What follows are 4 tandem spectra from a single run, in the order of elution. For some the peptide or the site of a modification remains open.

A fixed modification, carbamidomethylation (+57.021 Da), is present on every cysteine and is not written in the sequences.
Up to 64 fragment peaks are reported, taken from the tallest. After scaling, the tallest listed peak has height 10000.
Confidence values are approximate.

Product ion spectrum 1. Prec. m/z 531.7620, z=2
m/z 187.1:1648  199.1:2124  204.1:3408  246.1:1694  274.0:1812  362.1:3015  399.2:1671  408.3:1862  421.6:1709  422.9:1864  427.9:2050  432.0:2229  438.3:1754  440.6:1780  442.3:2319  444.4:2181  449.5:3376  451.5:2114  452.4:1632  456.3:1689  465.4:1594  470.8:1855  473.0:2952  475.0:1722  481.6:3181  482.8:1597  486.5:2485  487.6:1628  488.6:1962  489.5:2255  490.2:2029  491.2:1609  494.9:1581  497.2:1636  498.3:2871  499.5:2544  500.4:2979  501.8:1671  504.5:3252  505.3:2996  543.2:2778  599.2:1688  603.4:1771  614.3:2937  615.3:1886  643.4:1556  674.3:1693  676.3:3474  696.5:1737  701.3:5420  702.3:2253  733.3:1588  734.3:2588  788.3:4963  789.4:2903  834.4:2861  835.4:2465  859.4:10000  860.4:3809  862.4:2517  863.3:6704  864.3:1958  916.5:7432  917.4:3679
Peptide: LSCQTTPAGK - 50%
Identified fragments: b8 (859.4), b9 (916.5), b7 (788.3), b8 M+1 (860.4), b9 M+1 (917.4), y2 (204.1), b7 M+1 (789.4), y8 (862.4), b6-17 (674.3), y2-17 (187.1)

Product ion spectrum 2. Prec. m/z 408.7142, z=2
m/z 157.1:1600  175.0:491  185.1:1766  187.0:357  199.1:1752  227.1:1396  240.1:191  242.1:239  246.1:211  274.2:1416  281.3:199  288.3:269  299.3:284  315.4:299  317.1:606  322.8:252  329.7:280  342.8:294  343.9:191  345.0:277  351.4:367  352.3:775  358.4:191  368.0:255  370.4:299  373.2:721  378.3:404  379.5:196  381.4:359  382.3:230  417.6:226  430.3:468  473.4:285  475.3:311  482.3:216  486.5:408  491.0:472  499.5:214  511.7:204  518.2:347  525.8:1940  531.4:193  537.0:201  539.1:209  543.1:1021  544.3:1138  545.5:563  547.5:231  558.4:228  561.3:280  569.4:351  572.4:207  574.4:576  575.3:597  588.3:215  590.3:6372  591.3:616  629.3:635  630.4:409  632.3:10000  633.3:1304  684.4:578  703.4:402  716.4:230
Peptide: ALGGEDVR - 80%
Identified fragments: y6 (632.3), b2 (185.1), a2 or y1-18 (157.1), y2 (274.2), y6 M+1 (633.3), b6 (543.1), y5 (575.3), y1 (175.0), y4 (518.2), b3 (242.1)

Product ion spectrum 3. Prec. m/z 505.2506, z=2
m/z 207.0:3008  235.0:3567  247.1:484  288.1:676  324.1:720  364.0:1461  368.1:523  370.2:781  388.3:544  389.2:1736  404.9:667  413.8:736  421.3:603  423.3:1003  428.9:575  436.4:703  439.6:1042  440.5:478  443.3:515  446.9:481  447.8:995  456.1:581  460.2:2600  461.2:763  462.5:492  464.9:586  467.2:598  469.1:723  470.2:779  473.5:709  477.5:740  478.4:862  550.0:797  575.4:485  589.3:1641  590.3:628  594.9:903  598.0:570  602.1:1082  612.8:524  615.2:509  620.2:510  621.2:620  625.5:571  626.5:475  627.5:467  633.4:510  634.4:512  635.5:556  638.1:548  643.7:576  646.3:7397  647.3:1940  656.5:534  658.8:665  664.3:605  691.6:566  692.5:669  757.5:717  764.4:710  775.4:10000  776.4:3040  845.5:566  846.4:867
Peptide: YAEGEATLR - 95%
Identified fragments: y7 (775.4), y6 (646.3), b2 (235.0), y7 M+1 (776.4), a2 (207.0), y4 (460.2), y6 M+1 (647.3), y3 (389.2), y5 (589.3), b3 (364.0), y8 (846.4), y4 M+1 (461.2), y2 (288.1), y5 M+1 (590.3), b6 (621.2)

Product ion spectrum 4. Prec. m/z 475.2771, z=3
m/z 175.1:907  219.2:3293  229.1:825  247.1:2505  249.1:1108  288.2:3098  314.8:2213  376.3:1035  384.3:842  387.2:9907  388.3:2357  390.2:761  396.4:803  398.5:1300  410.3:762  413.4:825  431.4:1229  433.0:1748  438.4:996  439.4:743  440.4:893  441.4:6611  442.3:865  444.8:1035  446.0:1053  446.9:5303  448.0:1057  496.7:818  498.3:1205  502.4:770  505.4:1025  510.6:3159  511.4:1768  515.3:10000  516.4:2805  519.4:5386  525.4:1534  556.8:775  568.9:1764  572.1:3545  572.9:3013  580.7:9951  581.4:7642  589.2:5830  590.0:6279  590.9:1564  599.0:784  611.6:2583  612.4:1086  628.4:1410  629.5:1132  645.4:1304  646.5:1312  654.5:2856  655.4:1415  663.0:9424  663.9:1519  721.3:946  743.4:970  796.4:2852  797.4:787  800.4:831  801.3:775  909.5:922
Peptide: VFQHLGNLQVLR - 95%
Identified fragments: y4 (515.3), y3 (387.2), y11^2 (663.0), y10^2 (589.2), b9^2 (519.4), a2 (219.2), y2 (288.2), b7 (796.4), y4 M+1 (516.4), b2 (247.1), y3 M+1 (388.3), y5^2 (314.8), b10^2 (568.9), y9^2 (525.4), y5 (628.4), y4-17 (498.3), b8 (909.5), y1 (175.1), b2-18 (229.1), b7 M+1 (797.4)

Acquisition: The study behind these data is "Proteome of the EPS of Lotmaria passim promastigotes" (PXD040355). The study characterises the protein composition of extracellular polymeric substances (EPS) with extracellular vesicles secreted by promastigotes of the honeybee trypanosomatid parasite Lotmaria passim. EPS from late-log cultures was collected by ultracentrifugation and profiled by LC-MS/MS, and the protein list was compared with published vesicle proteomes of other trypanosomatids. Conditions of this sample: organism: Lotmaria passim; material: extracellular polymeric substances with extracellular vesicles from promastigotes; time: late-log phase; extract: 100,000 x g ultracentrifugation pellet, in-gel trypsin digest. Proteolytic enzyme: trypsin. Instrument: LTQ Orbitrap Velos, CID. The fragment scans are low resolution (about ±0.5 m/z).